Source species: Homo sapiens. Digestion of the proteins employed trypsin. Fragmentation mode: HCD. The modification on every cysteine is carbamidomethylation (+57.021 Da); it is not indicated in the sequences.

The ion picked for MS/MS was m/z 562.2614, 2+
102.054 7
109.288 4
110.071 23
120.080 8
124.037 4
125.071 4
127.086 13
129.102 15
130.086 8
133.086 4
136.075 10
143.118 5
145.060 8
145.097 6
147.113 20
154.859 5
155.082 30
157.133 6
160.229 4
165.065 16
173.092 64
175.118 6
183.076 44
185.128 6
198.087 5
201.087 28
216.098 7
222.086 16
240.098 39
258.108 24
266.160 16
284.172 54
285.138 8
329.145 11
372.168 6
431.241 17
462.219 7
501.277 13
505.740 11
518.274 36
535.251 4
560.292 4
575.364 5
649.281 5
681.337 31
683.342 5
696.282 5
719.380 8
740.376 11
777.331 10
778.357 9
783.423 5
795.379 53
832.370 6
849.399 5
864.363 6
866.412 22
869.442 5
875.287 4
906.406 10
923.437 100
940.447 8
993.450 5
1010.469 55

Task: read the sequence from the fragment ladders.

The precursor at m/z 562.2614, charge 2+, has a neutral mass of 1122.508 Da.

The y-ion series, read from the C-terminus, with a start of 19.018 (water plus a proton):
y1 147.113: +128.095 = K
y2 284.172: +137.059 = H
y3 431.241: +147.069 = F
y4 518.274: +87.033 = S
y5 681.337: +163.063 = Y
y6 795.379: +114.042 = N
y7 866.412: +71.033 = A
y8 923.437: +57.025 = G
y9 1010.469: +87.032 = S
Final y -> MH+: 113.05 = A with the terminal +42.01

With a proton (1.007) as the starting point, the b ladder from the N-terminus reads:
b2 201.087: +200.080 = a mass that would fit A + E
b3 258.108: +57.021 = G
b4 329.145: +71.037 = A

The peptide matched here is (+42.01)-ASGANYSFHK; its mass is calculated as 1122.509 Da.

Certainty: 0.99
Assigned peaks: 147.113 y1; 284.172 y2; 431.241 y3; 518.274 y4; 681.337 y5; 795.379 y6; 866.412 y7; 923.437 y8; 462.219 y8^2; 1010.469 y9; 505.740 y9^2; 201.087 b2; 258.108 b3; 329.145 b4; 129.102 y1-H2O; 130.086 y1-NH3; 266.160 y2-H2O; 778.357 y6-NH3; 906.406 y8-NH3; 993.450 y9-NH3; 183.076 b2-H2O; 240.098 b3-H2O; 173.092 a2; 145.060 int(SG); 198.087 int(SGA-H2O); 216.098 int(SGA); 372.168 int(SFH); 110.071 imm H; 120.080 imm F; 136.075 imm Y